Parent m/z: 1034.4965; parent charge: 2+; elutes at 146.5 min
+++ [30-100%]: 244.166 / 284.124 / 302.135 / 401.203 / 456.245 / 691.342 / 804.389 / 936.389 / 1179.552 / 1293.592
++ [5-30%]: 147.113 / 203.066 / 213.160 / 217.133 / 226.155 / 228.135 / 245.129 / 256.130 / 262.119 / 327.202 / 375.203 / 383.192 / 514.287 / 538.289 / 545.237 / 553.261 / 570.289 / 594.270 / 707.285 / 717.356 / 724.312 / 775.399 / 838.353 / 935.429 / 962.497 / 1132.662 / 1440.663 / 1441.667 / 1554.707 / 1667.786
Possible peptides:
1. DSVVLNFNPFMSFNPDPK [99%]
Modified residues: none; Calculated monoisotopic mass: 2066.9772 Da; Explained intensity: 83%; Protein match: Carnitine O-palmitoyltransferase 2, mitochondrial (cpt2, A0A8C4GJM7); Organism: Dicentrarchus labrax; Observed mass: 2066.978 Da
Interpreted peaks:
y1 147.113
y2 244.166
y4 456.245
y5 570.289
y6 717.356
y7 804.389
y8 935.429
y10 1179.552
y11 1293.592
y12 1440.663
y13 1554.707
y14 1667.786
b2 203.066
b3 302.135
b4 401.203
b5 514.287
b7 775.399
y2-H2O 226.155
y5-NH3 553.261
b3-H2O 284.124
b4-H2O 383.192
int(VL) 213.160
int(PF-CO) 217.133
int(LN) 228.135
int(PF) 245.129
int(NF) 262.119
int(VLN) 327.202
int(LNF) 375.203
int(PFMSFN) 724.312
y12 isotope 1441.667

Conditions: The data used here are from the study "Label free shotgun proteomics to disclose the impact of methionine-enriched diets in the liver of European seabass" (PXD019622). The sample was prepared from Dicentrarchus labrax. Conditions of this sample: material: liver; time: 85 days of feeding. Protein digestion was performed with trypsin. Spectrometer: Q Exactive.